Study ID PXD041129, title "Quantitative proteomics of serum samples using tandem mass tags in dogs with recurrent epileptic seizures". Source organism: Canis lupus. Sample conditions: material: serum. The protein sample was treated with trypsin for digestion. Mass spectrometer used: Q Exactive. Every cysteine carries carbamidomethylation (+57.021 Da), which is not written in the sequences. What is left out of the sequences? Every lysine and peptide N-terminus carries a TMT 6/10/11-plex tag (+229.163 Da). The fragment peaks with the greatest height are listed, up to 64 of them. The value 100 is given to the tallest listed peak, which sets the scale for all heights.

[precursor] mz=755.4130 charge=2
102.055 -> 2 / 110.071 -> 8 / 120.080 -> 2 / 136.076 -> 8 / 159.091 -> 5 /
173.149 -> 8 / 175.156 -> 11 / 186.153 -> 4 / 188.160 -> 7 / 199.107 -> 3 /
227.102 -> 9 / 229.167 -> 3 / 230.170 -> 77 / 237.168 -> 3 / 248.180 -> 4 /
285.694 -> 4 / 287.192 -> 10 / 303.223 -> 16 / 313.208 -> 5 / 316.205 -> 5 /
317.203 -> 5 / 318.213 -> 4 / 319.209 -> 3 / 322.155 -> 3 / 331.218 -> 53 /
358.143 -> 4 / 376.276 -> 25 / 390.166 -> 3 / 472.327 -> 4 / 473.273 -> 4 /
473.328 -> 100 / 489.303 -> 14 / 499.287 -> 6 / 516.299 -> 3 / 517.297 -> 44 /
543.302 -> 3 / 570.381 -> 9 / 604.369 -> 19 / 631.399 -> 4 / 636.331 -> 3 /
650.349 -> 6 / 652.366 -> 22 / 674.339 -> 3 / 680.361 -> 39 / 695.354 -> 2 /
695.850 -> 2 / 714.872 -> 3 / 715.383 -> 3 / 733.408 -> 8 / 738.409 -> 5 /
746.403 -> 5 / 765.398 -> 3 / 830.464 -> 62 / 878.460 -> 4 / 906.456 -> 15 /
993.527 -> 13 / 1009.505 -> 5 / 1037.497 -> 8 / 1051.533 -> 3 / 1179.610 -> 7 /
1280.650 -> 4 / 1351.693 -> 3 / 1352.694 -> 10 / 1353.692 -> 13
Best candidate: TWYPEMPK
Posterior probability: 0.99
Elemental formula: C66[13C]8H110N12[15N]2O17S
Precursor error: +0.7 ppm
Bond coverage: 7 of 7
From protein: Complement component 4 binding protein alpha (LOC100855476, A0A8C0YYV5)
Taxon: Canis lupus
Neutral mass: 1508.811 Da
Annotation: [(102.06, "imm. E"), (136.08, "imm. Y"), (159.09, "imm. W"), (199.11, "int(PE-CO)"), (227.10, "int(PE)"), (230.17, "intact tag"), (303.22, "a1"), (331.22, "b1"), (358.14, "int(PEM)"), (376.28, "y1"), (390.17, "int(YPE)"), (473.33, "y2"), (489.30, "a2"), (499.29, "b2-H2O"), (517.30, "b2"), (604.37, "y3"), (652.37, "a3"), (680.36, "b3"), (733.41, "y4"), (746.40, "prec-H2O++"), (830.46, "y5"), (878.46, "a5"), (906.46, "b5"), (993.53, "y6"), (1009.51, "a6"), (1037.50, "b6"), (1179.61, "y7")]